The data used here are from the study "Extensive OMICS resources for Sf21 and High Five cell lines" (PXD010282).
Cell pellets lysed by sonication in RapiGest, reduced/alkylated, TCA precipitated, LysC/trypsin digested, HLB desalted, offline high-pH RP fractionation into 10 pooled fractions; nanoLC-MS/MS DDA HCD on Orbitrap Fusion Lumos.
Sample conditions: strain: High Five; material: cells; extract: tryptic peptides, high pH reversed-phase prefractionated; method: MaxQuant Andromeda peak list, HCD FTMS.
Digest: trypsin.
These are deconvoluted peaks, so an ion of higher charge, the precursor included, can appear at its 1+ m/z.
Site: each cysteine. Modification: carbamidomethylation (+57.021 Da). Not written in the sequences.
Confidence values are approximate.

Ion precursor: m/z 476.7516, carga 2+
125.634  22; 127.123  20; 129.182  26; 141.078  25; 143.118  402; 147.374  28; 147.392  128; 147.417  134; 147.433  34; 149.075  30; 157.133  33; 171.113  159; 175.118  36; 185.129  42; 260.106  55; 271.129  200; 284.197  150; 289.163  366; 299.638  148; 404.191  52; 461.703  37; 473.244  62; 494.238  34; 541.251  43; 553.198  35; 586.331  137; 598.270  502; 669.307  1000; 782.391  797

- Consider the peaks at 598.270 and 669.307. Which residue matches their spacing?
  Difference 71.037, in line with alanine (A) (residue mass 71.037).

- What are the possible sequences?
  1. GILAGHDNR, probability 99%

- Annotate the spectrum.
  669.307 (y6), 782.391 (y7), 598.270 (y5), 143.118 (a2), 289.163 (y2), 271.129 (y4^2+), 171.113 (b2), 284.197 (b3), 299.638 (y5^2+), 404.191 (y3), 541.251 (y4), 185.129 (internal-LA), 175.118 (y1), 157.133 (internal-LA-28)

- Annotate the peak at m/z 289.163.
  Ion y2 is the peak at m/z 289.163: the last 2 residues (NR), charge 1+.